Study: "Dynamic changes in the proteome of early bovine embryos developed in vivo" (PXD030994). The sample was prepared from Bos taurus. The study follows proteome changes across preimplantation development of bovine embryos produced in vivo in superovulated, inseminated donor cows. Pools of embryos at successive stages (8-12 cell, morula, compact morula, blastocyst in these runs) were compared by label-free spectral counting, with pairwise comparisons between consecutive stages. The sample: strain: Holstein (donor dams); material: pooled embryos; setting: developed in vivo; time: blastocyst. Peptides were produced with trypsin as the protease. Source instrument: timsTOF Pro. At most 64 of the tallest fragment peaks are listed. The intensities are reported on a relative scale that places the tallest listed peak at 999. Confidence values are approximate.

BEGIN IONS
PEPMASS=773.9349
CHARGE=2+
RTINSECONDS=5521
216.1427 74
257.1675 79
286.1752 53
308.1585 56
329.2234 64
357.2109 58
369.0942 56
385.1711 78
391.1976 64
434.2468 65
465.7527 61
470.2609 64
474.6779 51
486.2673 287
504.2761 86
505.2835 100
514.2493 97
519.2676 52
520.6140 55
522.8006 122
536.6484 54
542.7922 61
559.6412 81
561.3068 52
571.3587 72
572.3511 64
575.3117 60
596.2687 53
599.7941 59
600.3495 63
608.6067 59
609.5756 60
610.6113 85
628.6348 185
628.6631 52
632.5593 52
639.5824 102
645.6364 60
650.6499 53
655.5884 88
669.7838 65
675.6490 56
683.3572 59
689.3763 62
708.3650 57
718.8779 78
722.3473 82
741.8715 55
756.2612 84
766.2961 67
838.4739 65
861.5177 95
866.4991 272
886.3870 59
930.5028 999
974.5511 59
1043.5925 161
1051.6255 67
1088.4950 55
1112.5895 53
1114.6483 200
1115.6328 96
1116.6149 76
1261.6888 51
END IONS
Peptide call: TLAFAIPM[Oxidation]IDAVLR
Probability correct: 90%
Mods: oxidation on M8 | Molecular formula: C71H119N17O19S | Theoretical neutral mass: 1545.8589 Da | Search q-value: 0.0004 | Observed mass: 1545.855 Da
Fragment ions: 286.18 b3+, 465.75 y8++, 486.27 b5-H2O+, 504.28 b5+, 930.50 y8+, 974.55 b9+, 1043.59 y9+, 1114.65 y10+, 1261.69 y11+